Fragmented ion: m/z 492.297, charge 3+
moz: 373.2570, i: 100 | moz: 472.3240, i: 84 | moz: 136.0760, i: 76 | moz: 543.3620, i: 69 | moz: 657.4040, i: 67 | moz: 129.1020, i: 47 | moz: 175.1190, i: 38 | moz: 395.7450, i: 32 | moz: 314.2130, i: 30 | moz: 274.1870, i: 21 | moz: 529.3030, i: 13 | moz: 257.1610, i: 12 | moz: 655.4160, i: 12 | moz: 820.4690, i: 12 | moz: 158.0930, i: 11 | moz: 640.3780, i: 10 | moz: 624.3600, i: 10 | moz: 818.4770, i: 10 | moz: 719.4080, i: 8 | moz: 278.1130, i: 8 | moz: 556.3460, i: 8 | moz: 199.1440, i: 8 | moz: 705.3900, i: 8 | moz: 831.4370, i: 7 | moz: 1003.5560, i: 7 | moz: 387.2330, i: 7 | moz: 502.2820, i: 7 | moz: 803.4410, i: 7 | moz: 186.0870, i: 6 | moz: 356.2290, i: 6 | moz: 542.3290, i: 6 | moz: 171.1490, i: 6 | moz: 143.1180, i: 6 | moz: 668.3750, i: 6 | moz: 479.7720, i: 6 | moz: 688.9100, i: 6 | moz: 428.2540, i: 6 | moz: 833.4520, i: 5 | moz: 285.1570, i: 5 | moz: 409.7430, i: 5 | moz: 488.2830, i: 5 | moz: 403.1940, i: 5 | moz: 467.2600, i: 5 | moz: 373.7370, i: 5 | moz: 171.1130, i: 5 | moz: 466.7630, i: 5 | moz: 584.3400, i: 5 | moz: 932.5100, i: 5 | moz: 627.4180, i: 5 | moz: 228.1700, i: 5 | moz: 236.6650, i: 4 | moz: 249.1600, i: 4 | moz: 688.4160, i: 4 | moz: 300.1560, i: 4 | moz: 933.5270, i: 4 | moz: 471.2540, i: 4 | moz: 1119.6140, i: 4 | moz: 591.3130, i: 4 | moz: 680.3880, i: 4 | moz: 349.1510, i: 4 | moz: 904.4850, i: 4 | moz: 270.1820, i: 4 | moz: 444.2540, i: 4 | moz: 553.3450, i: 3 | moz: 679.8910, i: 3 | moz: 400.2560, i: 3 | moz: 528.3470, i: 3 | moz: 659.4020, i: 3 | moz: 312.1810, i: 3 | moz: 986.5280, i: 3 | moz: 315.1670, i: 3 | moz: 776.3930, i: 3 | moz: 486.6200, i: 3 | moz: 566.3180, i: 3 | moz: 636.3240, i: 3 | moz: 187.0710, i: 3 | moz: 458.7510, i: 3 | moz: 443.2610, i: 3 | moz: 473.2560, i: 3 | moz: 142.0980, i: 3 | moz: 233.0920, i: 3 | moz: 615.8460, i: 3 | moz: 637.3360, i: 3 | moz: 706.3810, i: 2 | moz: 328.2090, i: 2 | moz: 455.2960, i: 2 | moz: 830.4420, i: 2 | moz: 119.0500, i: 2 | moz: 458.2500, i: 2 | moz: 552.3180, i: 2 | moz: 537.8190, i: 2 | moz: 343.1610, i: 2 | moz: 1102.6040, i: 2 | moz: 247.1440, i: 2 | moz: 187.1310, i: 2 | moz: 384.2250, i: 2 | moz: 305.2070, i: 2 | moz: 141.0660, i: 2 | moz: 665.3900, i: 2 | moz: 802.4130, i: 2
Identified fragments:
imm Y: 136.08
internal AV-CO: 143.12
y1-NH3: 158.09
internal AV: 171.11
internal VV-CO: 171.15
y1: 175.12
internal NA: 186.09
internal GE: 187.07
y3^2: 187.13
internal VV: 199.14
b2: 228.17
y4^2: 236.67
y2-NH3: 257.16
internal AVV: 270.18
y2: 274.19
internal YN: 278.11
internal NAV: 285.16
internal GEI: 300.16
internal KGE: 315.17
b6^2: 328.21
internal YNA: 349.15
y3-NH3: 356.23
y3: 373.26
internal NAVV: 384.23
b7^2: 409.74
internal KKGE: 443.26
y4-NH3: 455.30
b8-NH3^2: 458.25
b8^2: 466.76
b8^2+i: 467.26
y4: 472.32
p-NH3^3: 486.62
b9^2: 502.28
b5: 542.33
y5: 543.36
y11-NH3^2: 615.85
y11^2: 624.36
a6: 627.42
y6-NH3: 640.38
b6: 655.42
y6: 657.40
y12-NH3^2: 679.89
y12-NH3^2+i: 680.39
y12^2: 688.42
y7-NH3: 803.44
b7: 818.48
y7: 820.47
b8: 932.51
b9-NH3: 986.53
b9: 1003.56
y10: 1119.61
What it could be:
1. VKKGEIYNAVVVR: 0.99
PTMs: none | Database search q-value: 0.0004 | Neutral mass: 1473.869 Da | Residues whose order the peaks leave open: G4-E5

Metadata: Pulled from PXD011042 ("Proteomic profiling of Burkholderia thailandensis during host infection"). The study's record names Homo sapiens and Burkholderia thailandensis. The peptides result from digestion with trypsin. Note that the instrument was Q Exactive.